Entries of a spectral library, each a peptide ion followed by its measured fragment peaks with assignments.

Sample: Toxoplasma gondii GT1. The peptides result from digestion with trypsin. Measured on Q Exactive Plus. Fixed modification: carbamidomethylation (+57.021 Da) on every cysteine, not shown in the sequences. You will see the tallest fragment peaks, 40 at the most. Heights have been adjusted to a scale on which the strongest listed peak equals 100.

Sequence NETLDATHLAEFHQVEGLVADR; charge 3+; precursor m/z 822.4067
m/z 175.12 intensiteit 29 (y1)
m/z 187.14 intensiteit 12
m/z 199.18 intensiteit 8
m/z 216.10 intensiteit 13 (a2)
m/z 217.08 intensiteit 8
m/z 226.08 intensiteit 10 (b2-H2O)
m/z 226.12 intensiteit 7
m/z 227.17 intensiteit 20
m/z 244.09 intensiteit 37 (b2)
m/z 258.11 intensiteit 9
m/z 327.13 intensiteit 21 (b3-H2O)
m/z 345.14 intensiteit 7 (b3)
m/z 367.23 intensiteit 8
m/z 562.30 intensiteit 10 (y10++)
m/z 630.36 intensiteit 26 (y6)
m/z 682.40 intensiteit 10
m/z 749.39 intensiteit 12
m/z 759.40 intensiteit 31 (y7)
m/z 811.05 intensiteit 7
m/z 816.73 intensiteit 8 (precursor-NH3+++)
m/z 858.47 intensiteit 32 (y8)
m/z 860.94 intensiteit 7 (y15++)
m/z 861.44 intensiteit 13 (y15++ iso1)
m/z 870.46 intensiteit 8
m/z 946.98 intensiteit 9 (y17++)
m/z 957.50 intensiteit 10
m/z 986.53 intensiteit 24 (y9)
m/z 1004.50 intensiteit 12 (y18++)
m/z 1005.00 intensiteit 27 (y18++ iso1)
m/z 1046.56 intensiteit 100
m/z 1061.54 intensiteit 8
m/z 1070.58 intensiteit 11
m/z 1111.56 intensiteit 19 (y20++)
m/z 1117.61 intensiteit 9
m/z 1123.59 intensiteit 8 (y10)
m/z 1142.64 intensiteit 11
m/z 1204.60 intensiteit 30
m/z 1305.69 intensiteit 24
m/z 1418.78 intensiteit 8
m/z 1470.72 intensiteit 13 (y13)
Conf.: 99%